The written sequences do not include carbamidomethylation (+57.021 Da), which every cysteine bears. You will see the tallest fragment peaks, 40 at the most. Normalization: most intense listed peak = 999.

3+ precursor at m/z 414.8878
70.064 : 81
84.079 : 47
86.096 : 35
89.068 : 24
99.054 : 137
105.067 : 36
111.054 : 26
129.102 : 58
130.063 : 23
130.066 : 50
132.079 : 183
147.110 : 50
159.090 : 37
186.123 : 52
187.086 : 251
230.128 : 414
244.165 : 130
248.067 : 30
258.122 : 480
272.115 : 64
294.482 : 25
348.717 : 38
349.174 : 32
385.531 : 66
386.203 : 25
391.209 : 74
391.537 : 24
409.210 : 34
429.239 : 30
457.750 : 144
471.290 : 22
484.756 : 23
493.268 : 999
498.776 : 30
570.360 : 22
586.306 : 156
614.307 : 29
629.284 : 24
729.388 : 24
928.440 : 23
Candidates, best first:
#1 AWAGKEENIPK | almost certain
Modified residues: none
Formula: C56H87N15O17
Error: +0.9 ppm
Matched intensity: 69%
Backbone bonds with an ion: 6 of 10
Measured neutral mass: 1241.642 Da
Fragment matches:
mz,ion
70.06,imm P
86.10,imm L/I
129.10,y1-18
159.09,imm W
186.12,internal-GK
230.13,a2
244.17,y2
258.12,b2
386.20,internal-AGKE
391.21,y10^3
409.21,precursor-17^3
429.24,y7^2
457.75,y8^2
471.29,y4
484.76,y9-17^2
493.27,y9^2
586.31,y10^2

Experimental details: The origin of the sample is Morus alba. Conditions of this sample: material: suspension culture cells; extract: total protein, phenol extraction, tryptic digest. The protease here was trypsin. Data were collected with CID fragmentation on 6550 iFunnel Q-TOF LC/MS.